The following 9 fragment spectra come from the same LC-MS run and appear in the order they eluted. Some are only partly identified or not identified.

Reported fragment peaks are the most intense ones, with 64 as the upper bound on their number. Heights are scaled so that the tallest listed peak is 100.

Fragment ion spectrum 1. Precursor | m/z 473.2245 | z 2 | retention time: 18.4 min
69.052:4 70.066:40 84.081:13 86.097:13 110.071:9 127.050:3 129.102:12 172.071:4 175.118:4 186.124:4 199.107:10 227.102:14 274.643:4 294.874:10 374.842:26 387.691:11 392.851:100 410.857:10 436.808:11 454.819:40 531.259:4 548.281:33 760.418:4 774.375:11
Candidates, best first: {"GNPEPFER": "40%", "something else": "60%"}
Observed mass: 944.434 Da
Marked peaks: P immonium at 70.066; y4 at 548.281; y6 at 774.375; y6^2 at 387.691; b2 at 172.071; y4^2 at 274.643; y1 at 175.118; y4-17 at 531.259

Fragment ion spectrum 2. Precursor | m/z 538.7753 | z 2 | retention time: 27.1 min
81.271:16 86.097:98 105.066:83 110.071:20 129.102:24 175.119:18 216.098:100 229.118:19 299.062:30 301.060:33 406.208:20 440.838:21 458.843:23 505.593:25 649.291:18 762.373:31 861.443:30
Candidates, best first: {"SQVINEMQK": "85%", "something else": "15%"}
PTMs: none
Calculated mass: 1075.5332 Da
Error: +2.6 ppm
Backbone bonds with an ion: 4 of 8
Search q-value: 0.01
Observed mass: 1075.536 Da
Marked peaks: b2 at 216.098; L/I immonium at 86.097; y6 at 762.373; y7 at 861.443; y1-18 at 129.102; y3 at 406.208; y5 at 649.291

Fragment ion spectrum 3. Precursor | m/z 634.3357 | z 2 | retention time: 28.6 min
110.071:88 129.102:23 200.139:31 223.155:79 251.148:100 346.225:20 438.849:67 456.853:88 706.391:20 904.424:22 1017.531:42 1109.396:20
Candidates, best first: {"HLIGGLDDVSNK": "90%"}
PTMs: none
Calculated mass: 1266.6568 Da
Error: +0.0 ppm
Backbone bonds with an ion: 3 of 11
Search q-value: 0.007
Observed mass: 1266.657 Da
Marked peaks: b2 at 251.148; H immonium at 110.071; a2 at 223.155; y10 at 1017.531; y1-18 at 129.102; y9 at 904.424; b7 at 706.391; b3-18 at 346.225

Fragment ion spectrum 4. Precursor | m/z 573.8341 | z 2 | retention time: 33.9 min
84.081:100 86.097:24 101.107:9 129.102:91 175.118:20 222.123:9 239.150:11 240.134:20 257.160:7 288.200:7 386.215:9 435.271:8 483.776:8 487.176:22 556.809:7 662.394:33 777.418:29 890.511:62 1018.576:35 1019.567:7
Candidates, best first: no peptide assigned
Observed mass: 1145.654 Da

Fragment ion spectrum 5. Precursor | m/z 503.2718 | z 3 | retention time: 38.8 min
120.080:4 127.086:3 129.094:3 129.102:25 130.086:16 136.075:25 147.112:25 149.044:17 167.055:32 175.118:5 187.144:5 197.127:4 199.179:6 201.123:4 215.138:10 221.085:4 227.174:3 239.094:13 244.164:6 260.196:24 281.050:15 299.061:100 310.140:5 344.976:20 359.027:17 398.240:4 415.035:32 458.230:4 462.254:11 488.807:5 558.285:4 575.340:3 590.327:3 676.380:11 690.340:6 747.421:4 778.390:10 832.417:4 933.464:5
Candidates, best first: unassigned
Observed mass: 1506.794 Da

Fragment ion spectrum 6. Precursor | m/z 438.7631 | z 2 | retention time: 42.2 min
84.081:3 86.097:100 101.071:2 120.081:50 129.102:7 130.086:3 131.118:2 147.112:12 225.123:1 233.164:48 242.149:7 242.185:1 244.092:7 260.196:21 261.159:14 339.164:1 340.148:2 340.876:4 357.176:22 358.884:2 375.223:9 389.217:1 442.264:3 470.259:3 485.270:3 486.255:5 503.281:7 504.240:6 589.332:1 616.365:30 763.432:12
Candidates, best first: {"LFLQDIK": "85%", "IFLQDIK": "10%"}
The I/L forms fit the peaks equally well.
PTMs: none
Calculated mass: 875.5117 Da
Error: -0.0 ppm
Backbone bonds with an ion: 6 of 6
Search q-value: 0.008
Observed mass: 875.512 Da
Marked peaks (top candidate): L/I immonium at 86.097; F immonium at 120.081; a2 at 233.164; y5 at 616.365; internal LQD at 357.176; y2 at 260.196; b2 at 261.159; y6 at 763.432; y1 at 147.112; y3 at 375.223; y1-18 at 129.102; internal QD at 244.092; y4 at 503.281; internal LQ at 242.149; internal FLQD at 504.240; y4-17 at 486.255; y1-17 at 130.086; b4-17 at 485.270; K-17 immonium at 84.081; internal LQDI at 470.259; Q immonium at 101.071; y2-18 at 242.185; internal FLQ at 389.217

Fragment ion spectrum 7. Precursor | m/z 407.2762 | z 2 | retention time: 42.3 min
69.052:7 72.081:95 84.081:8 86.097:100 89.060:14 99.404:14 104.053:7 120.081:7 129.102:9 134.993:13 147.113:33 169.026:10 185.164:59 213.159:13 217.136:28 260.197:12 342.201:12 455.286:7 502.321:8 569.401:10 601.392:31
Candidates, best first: no confident match
Observed mass: 812.538 Da

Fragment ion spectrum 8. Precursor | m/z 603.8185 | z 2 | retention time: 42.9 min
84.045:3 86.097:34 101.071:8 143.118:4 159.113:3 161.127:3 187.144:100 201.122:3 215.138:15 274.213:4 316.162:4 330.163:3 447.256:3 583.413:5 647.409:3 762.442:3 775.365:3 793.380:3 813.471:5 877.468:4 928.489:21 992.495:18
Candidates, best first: no peptide assigned
Observed mass: 1205.622 Da

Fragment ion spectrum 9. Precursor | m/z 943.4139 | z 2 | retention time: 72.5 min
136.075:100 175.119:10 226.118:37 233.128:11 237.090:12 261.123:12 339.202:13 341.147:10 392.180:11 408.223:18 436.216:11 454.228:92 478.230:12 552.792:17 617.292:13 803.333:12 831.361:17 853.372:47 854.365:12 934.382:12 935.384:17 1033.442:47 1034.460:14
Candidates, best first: unknown
Observed mass: 1884.813 Da

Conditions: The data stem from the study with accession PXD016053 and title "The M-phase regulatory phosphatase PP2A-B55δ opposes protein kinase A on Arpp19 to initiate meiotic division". Species of origin: Xenopus laevis. The study asks which phosphatase dephosphorylates Arpp19 at serine 109 to release Xenopus oocytes from prophase arrest in response to progesterone, and identifies PP2A-B55δ. Proteomic analysis by LC-MS/MS was used in support of this work. Proteins trypsin-digested overnight, desalted on ZipTip C18; nanoLC (50 cm PepMap C18, 98 min gradient) on Q Exactive Plus, full scan 70,000 resolution, HCD Top20 data-dependent MS/MS. Digestion: trypsin. Acquisition was done on Q Exactive Plus.